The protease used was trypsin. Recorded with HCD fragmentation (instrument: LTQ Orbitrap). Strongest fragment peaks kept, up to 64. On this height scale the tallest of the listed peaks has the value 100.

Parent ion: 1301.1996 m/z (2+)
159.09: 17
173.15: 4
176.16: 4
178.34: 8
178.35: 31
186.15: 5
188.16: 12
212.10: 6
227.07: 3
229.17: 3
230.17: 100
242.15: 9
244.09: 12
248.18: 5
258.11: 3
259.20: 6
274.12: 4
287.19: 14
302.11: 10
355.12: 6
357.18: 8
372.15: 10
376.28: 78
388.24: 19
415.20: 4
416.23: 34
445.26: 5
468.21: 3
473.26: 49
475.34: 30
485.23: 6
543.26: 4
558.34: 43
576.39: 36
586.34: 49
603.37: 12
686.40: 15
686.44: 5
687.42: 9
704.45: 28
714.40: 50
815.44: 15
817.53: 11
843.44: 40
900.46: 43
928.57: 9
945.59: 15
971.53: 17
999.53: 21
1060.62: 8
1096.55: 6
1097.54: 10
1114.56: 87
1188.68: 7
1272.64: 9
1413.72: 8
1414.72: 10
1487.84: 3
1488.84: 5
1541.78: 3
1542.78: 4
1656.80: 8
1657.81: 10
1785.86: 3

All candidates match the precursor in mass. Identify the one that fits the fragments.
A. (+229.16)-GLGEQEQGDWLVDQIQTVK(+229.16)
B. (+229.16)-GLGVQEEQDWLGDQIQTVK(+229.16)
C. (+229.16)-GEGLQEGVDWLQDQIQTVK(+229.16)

It is C, (+229.16)-GEGLQEGVDWLQDQIQTVK(+229.16).

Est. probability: 0.99
Assigned peaks: 159.09 is imm W, 230.17 is cleaved tag, 242.15 is LQ internal, 244.09 is QD internal, 258.11 is QE internal, 259.20 is a(1), 274.12 is DW-CO internal, 287.19 is b(1), 302.11 is DW internal, 357.18 is LQD internal, 372.15 is QDQ internal, 376.28 is y(1), 388.24 is a(2), 415.20 is DWL internal, 416.23 is b(2), 445.26 is a(3), 473.26 is b(3), 475.34 is y(2), 485.23 is LQDQ internal, 543.26 is DWLQ internal, 558.34 is a(4), 576.39 is y(3), 586.34 is b(4), 686.40 is a(5), 686.44 is y(4)-H2O, 687.42 is y(4)-NH3, 704.45 is y(4), 714.40 is b(5), 815.44 is a(6), 817.53 is y(5), 843.44 is b(6), 900.46 is b(7), 928.57 is y(6)-NH3, 945.59 is y(6), 971.53 is a(8), 999.53 is b(8), 1060.62 is y(7), 1096.55 is b(9)-H2O, 1097.54 is b(9)-NH3, 1114.56 is b(9), 1188.68 is y(8), 1413.72 is b(11), 1414.72 is b(11) M+1, 1487.84 is y(10), 1488.84 is y(10) M+1, 1541.78 is b(12), 1542.78 is b(12) M+1, 1656.80 is b(13), 1657.81 is b(13) M+1